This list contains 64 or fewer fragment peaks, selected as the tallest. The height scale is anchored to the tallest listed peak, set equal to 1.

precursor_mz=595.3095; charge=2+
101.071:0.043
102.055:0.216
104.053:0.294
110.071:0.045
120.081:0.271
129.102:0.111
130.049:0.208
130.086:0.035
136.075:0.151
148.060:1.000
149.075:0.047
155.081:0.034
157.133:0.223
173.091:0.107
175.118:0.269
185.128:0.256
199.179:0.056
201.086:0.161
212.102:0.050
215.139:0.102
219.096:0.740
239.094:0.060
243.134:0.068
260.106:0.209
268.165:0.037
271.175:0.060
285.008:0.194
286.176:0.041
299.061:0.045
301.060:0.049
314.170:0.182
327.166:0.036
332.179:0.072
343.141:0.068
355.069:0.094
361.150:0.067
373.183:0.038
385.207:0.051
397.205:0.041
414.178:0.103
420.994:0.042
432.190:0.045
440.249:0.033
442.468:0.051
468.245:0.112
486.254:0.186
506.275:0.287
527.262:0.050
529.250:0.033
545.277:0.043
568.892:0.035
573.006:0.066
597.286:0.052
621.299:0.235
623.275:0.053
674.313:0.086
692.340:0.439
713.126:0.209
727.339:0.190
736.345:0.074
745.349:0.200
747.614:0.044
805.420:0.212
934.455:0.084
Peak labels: 101.071 -> imm Q | 102.055 -> imm E | 104.053 -> imm M | 130.049 -> y1-18 | 148.060 -> y1 | 155.081 -> int(TA-18) | 157.133 -> int(AL-28) | 173.091 -> int(TA) | 185.128 -> int(AL) | 201.086 -> y2-18 | 215.139 -> int(LE-28) | 219.096 -> y2 | 243.134 -> int(LE) | 260.106 -> b2 | 268.165 -> int(TAL-18) | 286.176 -> int(TAL) | 314.170 -> y3-18 | 332.179 -> y3 | 343.141 -> b3-18 | 361.150 -> b3 | 385.207 -> int(ALEA) | 414.178 -> b4-18 | 432.190 -> b4 | 527.262 -> b5-18 | 545.277 -> b5 | 674.313 -> b6 | 727.339 -> b7-18 | 745.349 -> b7
Candidate sequences:
1. MQTALEAIIAE	0.99
PTMs: none
Molecular formula: C51H88N12O18S
Theoretical neutral mass: 1188.6060 Da
Explained intensity: 56%
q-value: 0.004
Protein match: Uridine phosphorylase (HMPREF9195_00019, A0AA87NT45)
Neutral mass: 1188.604 Da

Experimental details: Sample conditions: material: cell pellet. The protease used was trypsin. Instrument used: Q Exactive.